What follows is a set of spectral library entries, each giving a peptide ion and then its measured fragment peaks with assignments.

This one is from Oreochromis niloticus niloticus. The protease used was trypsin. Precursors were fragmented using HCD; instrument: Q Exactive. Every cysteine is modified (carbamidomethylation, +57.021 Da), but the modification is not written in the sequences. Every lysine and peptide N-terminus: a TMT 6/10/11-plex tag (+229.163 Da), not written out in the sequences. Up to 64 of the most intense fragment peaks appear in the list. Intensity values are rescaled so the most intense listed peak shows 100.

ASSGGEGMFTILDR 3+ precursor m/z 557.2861
101.0712|5
102.0552|26 [immonium E]
103.0546|6
104.0531|35 [immonium M]
110.0714|24
112.0870|5 [immonium R-NH3]
113.0710|9
116.0707|6
120.0809|99 [immonium F]
136.0756|11
143.1177|4
158.0922|9 [y1-NH3]
175.1189|55 [y1]
176.1071|6
187.0712|11 [internal GE]
187.1440|11 [internal TI-CO]
215.1388|7 [internal TI]
221.1281|8 [internal FT-CO]
230.1699|53 [intact tag]
231.1124|5 [internal FT-H2O]
244.0924|5 [internal GGE]
246.1556|7
248.1805|17
249.1232|6 [internal FT]
273.1187|8 [y2-NH3]
273.2125|5 [a1]
290.1456|7 [y2]
301.2069|8 [b1]
315.2589|8
343.2536|15
376.2753|27
386.2025|6 [y3-NH3]
403.2294|20 [y3]
444.3021|5
445.2611|5
458.2809|100
473.3294|7
475.2709|7 [b3]
477.3232|9
489.3589|9
516.3149|17 [y4]
517.2870|11
529.3546|12
532.2923|13 [b4]
589.3138|26 [b5]
615.3639|4
616.3580|7
617.3616|35 [y5]
645.4506|5
663.3752|5
685.3993|6
687.3942|9
690.3633|7 [a6]
699.3983|5
718.3569|16 [b6]
742.4208|9
746.4208|5 [y6-H2O]
764.4296|25 [y6]
771.4147|4
775.3786|54 [b7]
816.4395|6
878.4229|8 [a8]
906.4182|10 [b8]
957.4412|6
Conf.: confident, 99%